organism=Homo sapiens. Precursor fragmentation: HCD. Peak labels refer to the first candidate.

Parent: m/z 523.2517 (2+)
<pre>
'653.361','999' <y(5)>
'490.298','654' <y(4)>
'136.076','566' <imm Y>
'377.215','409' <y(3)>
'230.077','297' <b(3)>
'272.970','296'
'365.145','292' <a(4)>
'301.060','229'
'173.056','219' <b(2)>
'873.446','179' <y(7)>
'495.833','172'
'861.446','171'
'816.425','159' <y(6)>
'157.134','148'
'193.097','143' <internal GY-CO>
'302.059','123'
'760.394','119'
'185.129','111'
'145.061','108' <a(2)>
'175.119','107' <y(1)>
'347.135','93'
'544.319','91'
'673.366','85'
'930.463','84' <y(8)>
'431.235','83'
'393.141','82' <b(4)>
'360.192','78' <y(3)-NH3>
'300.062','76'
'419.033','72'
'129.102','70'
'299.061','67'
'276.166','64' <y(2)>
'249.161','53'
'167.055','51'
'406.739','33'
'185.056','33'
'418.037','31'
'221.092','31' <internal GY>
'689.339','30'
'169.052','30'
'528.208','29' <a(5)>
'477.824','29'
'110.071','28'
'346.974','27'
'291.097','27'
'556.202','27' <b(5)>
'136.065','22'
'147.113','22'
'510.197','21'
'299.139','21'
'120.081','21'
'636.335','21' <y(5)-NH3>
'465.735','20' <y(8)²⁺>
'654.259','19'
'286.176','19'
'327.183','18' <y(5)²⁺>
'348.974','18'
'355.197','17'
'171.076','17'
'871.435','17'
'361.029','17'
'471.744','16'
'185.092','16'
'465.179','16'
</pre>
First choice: N[+0.9840]GGYYITTR (prob. 0.99)
Elemental formula: C46H68N12O16 | Error: +1.2 ppm | Bond coverage: 8 of 8 | Measured neutral mass: 1044.489 Da | Residues the ladder does not order: none